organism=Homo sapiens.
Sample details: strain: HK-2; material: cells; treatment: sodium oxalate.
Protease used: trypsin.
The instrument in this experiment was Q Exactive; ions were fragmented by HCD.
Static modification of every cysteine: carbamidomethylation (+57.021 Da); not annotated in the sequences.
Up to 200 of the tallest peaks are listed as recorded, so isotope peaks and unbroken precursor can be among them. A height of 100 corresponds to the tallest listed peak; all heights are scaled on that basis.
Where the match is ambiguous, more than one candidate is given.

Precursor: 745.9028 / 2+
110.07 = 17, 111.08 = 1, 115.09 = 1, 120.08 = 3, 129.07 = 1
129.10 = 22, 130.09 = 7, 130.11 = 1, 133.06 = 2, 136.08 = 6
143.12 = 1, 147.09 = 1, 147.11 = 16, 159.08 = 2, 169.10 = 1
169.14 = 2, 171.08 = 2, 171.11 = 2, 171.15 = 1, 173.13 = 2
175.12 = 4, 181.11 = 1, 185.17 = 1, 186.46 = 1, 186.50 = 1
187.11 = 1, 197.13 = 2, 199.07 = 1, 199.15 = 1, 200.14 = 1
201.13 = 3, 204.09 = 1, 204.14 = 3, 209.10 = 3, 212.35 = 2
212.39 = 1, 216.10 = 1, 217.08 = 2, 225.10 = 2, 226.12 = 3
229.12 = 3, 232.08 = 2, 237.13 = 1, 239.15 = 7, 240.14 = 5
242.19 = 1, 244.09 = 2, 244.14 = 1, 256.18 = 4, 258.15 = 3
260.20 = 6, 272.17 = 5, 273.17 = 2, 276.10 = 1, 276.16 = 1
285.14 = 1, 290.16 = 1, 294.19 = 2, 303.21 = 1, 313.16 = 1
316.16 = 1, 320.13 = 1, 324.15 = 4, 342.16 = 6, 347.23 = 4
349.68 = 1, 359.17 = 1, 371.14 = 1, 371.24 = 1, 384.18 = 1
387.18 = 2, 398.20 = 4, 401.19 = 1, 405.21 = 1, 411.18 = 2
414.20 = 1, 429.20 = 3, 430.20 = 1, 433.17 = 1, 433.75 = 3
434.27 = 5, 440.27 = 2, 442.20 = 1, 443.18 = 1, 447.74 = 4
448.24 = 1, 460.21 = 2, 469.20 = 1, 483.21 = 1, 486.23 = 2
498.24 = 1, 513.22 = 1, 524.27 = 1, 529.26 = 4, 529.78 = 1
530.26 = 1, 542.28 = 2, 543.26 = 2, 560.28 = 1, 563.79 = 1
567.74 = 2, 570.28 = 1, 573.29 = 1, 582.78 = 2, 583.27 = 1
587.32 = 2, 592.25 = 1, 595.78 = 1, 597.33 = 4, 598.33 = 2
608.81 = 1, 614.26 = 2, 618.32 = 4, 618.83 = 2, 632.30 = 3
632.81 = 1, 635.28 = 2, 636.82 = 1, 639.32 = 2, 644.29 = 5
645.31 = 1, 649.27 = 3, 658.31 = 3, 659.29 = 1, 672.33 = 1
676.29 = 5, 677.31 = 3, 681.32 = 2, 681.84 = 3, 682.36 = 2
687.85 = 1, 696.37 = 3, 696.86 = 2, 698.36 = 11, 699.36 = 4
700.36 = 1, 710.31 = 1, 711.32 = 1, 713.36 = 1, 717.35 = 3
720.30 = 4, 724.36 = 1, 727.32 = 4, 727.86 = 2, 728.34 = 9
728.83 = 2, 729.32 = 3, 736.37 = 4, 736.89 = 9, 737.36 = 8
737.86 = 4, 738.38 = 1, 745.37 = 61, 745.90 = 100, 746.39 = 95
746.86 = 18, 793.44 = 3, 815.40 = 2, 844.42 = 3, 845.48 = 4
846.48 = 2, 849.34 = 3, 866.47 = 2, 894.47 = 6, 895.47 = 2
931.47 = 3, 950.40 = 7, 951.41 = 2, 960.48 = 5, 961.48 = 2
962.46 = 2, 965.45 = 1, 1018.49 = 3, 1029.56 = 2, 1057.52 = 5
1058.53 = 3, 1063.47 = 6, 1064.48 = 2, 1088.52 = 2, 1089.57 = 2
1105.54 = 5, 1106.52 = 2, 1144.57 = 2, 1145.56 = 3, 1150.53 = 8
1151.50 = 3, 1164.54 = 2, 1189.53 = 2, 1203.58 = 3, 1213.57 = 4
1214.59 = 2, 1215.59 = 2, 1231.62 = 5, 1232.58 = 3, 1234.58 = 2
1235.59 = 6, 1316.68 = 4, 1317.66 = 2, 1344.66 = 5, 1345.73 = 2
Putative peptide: VRPCGQPVYSSLK
P(correct): 99%
Also possible: none close
Modifications: only the fixed ones
Calculated monoisotopic mass: 1489.7711 Da
Precursor mass error: +13.3 ppm
Intensity explained: 20%
Species: Homo sapiens
Precursor neutral mass: 1489.791 Da
Peptide ends: one end was not made by the enzyme
Order taken from the database: P3-G5
Assignments: y1 (147.11); y2 (260.20); y3 (347.23); y4 (434.27); y5 (597.33); y7 (793.44); y11 (1235.59); y11^2 (618.32); y12^2 (696.37); b2 (256.18); b5 (570.28); b6^2 (349.68); b7^2 (398.20); b8 (894.47); b8^2 (447.74); b9 (1057.52); b9^2 (529.26); b10 (1144.57); b11 (1231.62); b12 (1344.66); y1-H2O (129.10); y1-NH3 (130.09); y12-NH3^2 (687.85); b2-NH3 (239.15); b6-NH3 (681.32); b10-H2O^2 (563.79); b11-H2O (1213.57); b11-NH3 (1214.59); precursor-H2O^2 (736.89); PCGQ internal (443.18); imm Y (136.08); y1-H2O+i (130.11); y5+i (598.33); y11^2+i (618.83); b9+i (1058.53); b11-NH3+i (1215.59)